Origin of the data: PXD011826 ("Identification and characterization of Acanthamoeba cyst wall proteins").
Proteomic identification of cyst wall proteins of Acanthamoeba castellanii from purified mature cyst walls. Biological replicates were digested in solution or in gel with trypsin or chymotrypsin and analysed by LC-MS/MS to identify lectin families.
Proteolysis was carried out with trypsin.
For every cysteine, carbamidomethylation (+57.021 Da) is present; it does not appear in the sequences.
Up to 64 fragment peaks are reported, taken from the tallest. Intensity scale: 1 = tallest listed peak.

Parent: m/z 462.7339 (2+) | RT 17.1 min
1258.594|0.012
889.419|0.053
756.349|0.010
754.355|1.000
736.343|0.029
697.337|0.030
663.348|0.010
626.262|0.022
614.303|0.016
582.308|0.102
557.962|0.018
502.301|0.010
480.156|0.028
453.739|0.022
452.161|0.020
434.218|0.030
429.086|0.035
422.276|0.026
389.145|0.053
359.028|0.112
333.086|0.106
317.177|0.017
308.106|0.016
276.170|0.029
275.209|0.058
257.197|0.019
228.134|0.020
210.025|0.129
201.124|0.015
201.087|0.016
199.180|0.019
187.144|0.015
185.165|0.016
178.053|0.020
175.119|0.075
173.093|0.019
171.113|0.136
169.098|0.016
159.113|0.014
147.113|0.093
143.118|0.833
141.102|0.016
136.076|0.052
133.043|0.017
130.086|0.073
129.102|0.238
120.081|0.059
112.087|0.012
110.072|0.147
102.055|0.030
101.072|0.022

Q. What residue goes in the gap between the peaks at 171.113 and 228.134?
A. The gap is 57.021, which matches glycine (G), residue mass 57.021.

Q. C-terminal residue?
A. That is lysine (K).

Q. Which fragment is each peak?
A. 120.081 = immonium F; 129.102 = y(1)-H2O; 130.086 = y(1)-NH3; 133.043 = immonium C(cam); 143.118 = a(2); 147.113 = y(1); 171.113 = b(2); 228.134 = b(3); 257.197 = y(2)-H2O; 275.209 = y(2); 276.170 = FK internal; 308.106 = CF internal; 333.086 = GDC internal; 422.276 = y(3); 480.156 = GDCF internal; 582.308 = y(4); 697.337 = y(5); 736.343 = y(6)-H2O; 754.355 = y(6)

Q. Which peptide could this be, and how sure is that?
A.
#1 GIGDCFKK - 0.99